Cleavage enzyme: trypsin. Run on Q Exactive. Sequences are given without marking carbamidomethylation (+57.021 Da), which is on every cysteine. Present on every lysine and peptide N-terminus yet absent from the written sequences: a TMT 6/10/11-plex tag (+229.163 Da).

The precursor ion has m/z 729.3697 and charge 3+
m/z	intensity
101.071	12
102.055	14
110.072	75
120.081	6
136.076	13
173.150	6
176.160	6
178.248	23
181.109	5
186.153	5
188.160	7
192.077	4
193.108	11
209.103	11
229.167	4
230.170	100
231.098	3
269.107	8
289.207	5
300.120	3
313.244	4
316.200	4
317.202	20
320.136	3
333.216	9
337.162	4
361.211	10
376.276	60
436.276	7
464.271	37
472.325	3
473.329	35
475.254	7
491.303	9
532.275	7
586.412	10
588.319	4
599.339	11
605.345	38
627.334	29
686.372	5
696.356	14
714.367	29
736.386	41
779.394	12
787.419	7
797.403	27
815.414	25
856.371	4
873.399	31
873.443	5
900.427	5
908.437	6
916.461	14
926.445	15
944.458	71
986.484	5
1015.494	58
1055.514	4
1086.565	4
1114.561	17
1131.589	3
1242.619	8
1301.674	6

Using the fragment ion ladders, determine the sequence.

The precursor at m/z 729.3697, charge 3+, has a neutral mass of 2185.087 Da.

y ladder (C-terminus first), start = water + proton (19.018):
y1 376.276: +357.258 = K(+229.16)
y2 491.303: +115.027 = D
y3 605.345: +114.042 = N
y4 736.386: +131.041 = M
y5 873.443: +137.057 = H
From: last y ion; to: whole peptide (MH+); difference: 1312.65 = an unresolved gap

Reading the b ions from the N-terminus, with a proton (1.007) as the start:
b1 317.202: +316.195 = S with the terminal +229.16
b2 464.271: +147.069 = F
b3 627.334: +163.063 = Y
b4 714.367: +87.033 = S
b5 815.414: +101.047 = T
b6 944.458: +129.044 = E
b7 1015.494: +71.036 = A
b8 1114.561: +99.067 = V
b9 1242.619: +128.058 = Q

Given the precursor mass, the b ion at 1242.619 and the y ion at 873.443 break bonds that are 71.04 apart: A

The match is SFYSTEAVQAHMNDK (calculated mass 2185.088 Da).

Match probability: 99%
Fragment assignments: 101.071 Q immonium; 102.055 E immonium; 110.072 H immonium; 120.081 F immonium; 136.076 Y immonium; 181.109 int AH-CO; 209.103 int AH; 230.170 cleaved tag; 231.098 int TE; 269.107 int HM; 289.207 a1; 317.202 b1; 337.162 int QAH; 376.276 y1; 436.276 a2; 464.271 b2; 491.303 y2; 588.319 y3-NH3; 599.339 a3; 605.345 y3; 627.334 b3; 686.372 a4; 696.356 b4-H2O; 714.367 b4; 736.386 y4; 787.419 a5; 797.403 b5-H2O; 815.414 b5; 873.443 y5; 916.461 a6; 926.445 b6-H2O; 944.458 b6; 1015.494 b7; 1055.514 y7-NH3; 1086.565 a8; 1114.561 b8; 1242.619 b9